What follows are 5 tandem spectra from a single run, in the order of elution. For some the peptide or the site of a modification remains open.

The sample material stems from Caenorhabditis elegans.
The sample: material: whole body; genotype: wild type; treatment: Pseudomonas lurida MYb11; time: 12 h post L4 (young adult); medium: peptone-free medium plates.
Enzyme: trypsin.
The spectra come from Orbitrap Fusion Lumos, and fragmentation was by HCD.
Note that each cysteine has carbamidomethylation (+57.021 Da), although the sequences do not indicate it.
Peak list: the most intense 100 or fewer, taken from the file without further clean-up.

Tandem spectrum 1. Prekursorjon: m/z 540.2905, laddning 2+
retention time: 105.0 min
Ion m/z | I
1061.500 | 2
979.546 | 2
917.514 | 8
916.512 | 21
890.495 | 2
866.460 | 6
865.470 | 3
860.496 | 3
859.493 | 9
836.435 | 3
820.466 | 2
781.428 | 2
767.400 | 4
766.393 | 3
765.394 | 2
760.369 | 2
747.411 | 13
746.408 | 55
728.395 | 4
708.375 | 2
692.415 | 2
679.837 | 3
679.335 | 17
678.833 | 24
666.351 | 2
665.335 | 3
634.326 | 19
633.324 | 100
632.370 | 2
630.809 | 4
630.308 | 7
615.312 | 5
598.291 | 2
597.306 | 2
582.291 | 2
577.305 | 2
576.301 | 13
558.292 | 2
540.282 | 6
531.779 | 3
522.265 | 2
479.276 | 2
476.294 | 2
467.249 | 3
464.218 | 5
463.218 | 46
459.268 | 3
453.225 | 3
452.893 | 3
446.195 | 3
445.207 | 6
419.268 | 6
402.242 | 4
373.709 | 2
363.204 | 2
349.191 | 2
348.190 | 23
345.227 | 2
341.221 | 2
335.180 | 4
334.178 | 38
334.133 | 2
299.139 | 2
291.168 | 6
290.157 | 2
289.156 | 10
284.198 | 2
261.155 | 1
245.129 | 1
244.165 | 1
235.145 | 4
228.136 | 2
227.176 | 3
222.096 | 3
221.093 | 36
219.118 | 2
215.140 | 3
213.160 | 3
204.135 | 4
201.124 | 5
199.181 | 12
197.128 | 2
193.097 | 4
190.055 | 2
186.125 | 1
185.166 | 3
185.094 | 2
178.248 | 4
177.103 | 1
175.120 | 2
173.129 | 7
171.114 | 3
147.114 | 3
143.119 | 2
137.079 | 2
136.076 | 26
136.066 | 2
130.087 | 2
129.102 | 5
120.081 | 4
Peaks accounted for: 129.102 (y1-H2O+), 130.087 (y1-NH3+), 136.076 (immonium Y), 137.079 (immonium Y isotope), 143.119 (internal-GL-CO), 147.114 (y1+), 171.114 (internal-GL), 186.125 (y2-H2O+), 193.097 (a2+), 199.181 (internal-LI-CO), 204.135 (y2+), 221.093 (b2+), 222.096 (b2+ isotope), 227.176 (internal-LI), 284.198 (internal-GLI), 291.168 (y3+), 334.178 (b3+), 335.180 (b3+ isotope), 341.221 (internal-GLIG), 348.190 (y4+), 349.191 (y4+ isotope), 373.709 (y8++), 445.207 (y5-H2O+), 446.195 (y5-NH3+), 463.218 (y5+), 464.218 (y5+ isotope), 531.779 (p-NH3++), 558.292 (y6-H2O+), 576.301 (y6+), 577.305 (y6+ isotope), 615.312 (y7-H2O+), 633.324 (y7+), 634.326 (y7+ isotope), 728.395 (y8-H2O+), 746.408 (y8+), 747.411 (y8+ isotope), 859.493 (y9+), 860.496 (y9+ isotope), 916.512 (y10+), 917.514 (y10+ isotope)
Suggested sequence: YGLIGLN[Deamidated]GSGK
Confidence: 99%
Alternatives: none found
Molecular formula: C48H78N12O16
Calculated mass: 1078.5659 Da
Backbone bonds with an ion: 10 of 10

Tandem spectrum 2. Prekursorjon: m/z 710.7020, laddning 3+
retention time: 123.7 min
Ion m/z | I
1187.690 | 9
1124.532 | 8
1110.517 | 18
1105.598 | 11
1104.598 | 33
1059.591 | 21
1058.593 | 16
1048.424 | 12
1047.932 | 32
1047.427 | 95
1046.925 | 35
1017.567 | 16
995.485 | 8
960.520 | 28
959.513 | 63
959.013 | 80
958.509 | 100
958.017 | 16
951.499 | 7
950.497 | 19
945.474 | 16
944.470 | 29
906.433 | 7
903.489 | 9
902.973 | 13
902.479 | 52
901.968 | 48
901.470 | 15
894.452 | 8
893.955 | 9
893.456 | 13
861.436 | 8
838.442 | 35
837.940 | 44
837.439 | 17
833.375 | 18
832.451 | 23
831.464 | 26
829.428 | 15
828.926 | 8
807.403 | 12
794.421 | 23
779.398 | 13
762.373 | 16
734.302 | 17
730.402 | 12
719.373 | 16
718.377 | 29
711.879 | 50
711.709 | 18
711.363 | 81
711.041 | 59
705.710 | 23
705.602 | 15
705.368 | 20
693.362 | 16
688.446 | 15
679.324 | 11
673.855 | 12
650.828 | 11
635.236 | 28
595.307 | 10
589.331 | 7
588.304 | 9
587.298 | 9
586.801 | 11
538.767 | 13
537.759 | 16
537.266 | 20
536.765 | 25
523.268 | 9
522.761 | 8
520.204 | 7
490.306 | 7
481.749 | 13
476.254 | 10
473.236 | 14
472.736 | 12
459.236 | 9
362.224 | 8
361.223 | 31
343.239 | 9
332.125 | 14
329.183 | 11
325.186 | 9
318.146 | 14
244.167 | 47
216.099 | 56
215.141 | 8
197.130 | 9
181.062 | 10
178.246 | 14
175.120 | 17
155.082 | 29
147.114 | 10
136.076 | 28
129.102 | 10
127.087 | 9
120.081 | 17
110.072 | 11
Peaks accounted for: no assignments
Suggested sequence: none found

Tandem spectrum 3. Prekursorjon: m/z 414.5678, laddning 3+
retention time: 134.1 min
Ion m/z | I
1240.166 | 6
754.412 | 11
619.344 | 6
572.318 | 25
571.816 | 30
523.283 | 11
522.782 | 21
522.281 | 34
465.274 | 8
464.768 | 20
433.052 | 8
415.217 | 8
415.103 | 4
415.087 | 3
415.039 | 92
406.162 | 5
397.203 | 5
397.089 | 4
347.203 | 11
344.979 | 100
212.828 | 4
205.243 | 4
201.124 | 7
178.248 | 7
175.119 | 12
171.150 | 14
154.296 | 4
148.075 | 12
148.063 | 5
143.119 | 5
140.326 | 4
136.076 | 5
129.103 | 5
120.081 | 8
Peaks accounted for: 136.076 (immonium Y), 171.150 (a2+), 175.119 (y1+), 347.203 (y3+), 522.281 (y9++), 522.782 (y9++ isotope), 523.283 (y9++ 2nd isotope), 571.816 (y10++), 572.318 (y10++ isotope), 619.344 (b6+)
Suggested sequence: VVDLIGYIATR and a sodium ion in place of a proton (+21.982 Da), position not fixed by the fragments
Confidence: 90%
Alternatives: none found

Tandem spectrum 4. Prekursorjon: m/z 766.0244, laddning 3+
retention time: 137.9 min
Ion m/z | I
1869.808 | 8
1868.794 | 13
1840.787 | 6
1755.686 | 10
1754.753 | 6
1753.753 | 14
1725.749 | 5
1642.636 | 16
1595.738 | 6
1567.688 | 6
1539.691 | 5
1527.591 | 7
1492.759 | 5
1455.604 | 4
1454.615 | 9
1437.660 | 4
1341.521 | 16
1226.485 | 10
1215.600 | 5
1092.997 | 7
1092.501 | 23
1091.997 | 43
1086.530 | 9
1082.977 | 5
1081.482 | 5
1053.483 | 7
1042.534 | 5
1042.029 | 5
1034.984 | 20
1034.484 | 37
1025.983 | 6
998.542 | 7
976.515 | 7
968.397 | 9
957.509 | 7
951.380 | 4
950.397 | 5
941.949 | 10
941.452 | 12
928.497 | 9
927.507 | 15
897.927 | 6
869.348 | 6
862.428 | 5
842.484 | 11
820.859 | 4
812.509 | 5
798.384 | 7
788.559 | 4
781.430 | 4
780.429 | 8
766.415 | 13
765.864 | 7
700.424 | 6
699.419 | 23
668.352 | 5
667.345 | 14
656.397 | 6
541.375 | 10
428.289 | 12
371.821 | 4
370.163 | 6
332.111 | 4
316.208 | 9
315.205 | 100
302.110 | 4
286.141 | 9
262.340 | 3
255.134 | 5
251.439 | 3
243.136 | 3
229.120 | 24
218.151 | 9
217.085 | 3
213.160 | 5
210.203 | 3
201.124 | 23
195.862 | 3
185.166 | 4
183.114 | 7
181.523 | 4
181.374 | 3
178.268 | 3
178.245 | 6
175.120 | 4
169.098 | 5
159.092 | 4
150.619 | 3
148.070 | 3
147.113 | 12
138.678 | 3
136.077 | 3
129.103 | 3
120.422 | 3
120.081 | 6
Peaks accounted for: no assignments
Suggested sequence: unidentified

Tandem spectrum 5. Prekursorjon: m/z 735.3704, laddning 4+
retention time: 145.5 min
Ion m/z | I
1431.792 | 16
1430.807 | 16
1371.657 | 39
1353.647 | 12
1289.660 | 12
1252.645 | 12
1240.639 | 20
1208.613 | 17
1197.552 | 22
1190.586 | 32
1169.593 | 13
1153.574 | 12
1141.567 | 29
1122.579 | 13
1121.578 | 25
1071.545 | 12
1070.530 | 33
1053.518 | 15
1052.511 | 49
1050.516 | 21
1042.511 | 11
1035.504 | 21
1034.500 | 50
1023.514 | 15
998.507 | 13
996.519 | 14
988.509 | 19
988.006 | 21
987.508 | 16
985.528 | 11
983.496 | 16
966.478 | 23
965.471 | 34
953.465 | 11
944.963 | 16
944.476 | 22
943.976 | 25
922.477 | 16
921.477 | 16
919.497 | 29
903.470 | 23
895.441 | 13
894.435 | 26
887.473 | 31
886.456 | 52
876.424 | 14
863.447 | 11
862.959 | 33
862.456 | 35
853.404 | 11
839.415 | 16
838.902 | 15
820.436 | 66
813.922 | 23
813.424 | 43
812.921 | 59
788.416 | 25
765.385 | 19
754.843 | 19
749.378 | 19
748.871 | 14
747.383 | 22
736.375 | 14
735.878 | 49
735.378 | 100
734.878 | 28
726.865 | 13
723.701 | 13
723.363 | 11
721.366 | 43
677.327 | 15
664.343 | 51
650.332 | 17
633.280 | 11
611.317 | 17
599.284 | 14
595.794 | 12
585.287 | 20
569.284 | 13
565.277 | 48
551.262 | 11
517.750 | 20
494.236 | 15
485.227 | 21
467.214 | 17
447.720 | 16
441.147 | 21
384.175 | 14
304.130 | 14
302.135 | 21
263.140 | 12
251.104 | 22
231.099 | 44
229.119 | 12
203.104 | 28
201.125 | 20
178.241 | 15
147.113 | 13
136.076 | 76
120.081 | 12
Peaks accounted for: no assignments
Suggested sequence: unknown